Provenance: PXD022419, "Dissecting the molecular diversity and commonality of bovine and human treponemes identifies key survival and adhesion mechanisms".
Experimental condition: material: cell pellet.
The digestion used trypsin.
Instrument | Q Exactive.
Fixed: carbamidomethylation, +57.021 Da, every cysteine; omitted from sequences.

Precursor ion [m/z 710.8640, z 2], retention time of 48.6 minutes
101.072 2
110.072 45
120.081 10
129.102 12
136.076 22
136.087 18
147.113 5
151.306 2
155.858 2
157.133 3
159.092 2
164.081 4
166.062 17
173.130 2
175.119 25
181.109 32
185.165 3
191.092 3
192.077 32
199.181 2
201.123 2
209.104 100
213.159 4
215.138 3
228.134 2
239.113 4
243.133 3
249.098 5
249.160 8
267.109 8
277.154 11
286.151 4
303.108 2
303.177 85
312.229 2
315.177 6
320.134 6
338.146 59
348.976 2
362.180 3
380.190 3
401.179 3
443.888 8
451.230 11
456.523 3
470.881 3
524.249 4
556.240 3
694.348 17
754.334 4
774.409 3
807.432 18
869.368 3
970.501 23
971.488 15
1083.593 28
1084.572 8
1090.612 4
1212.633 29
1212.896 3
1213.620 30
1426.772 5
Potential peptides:
1) AHELYLYIDGAR, almost certain, 99%
Intensity explained: 70% | Backbone bonds with an ion: 7 of 11 | From protein: Aminotransferase class V-fold PLP-dependent enzyme (FUT82_07715, A0A0B7GV82) | Residues whose order the peaks leave open: A1-H2, Y7-D9, G10-A11
Fragment matches: 110.072 immonium H, 136.076 immonium Y, 175.119 y1, 181.109 a2, 191.092 b2-H2O, 209.104 b2, 215.138 EL-CO internal, 239.113 HE-CO internal, 243.133 EL internal, 249.098 HE-H2O internal, 249.160 LY-CO internal, 267.109 HE internal, 277.154 LY internal, 286.151 y3-NH3, 303.177 y3, 320.134 b3-H2O, 338.146 b3, 362.180 HEL-H2O internal, 380.190 HEL internal, 401.179 y4-NH3, 451.230 b4, 694.348 y6, 807.432 y7, 970.501 y8, 1083.593 y9, 1212.633 y10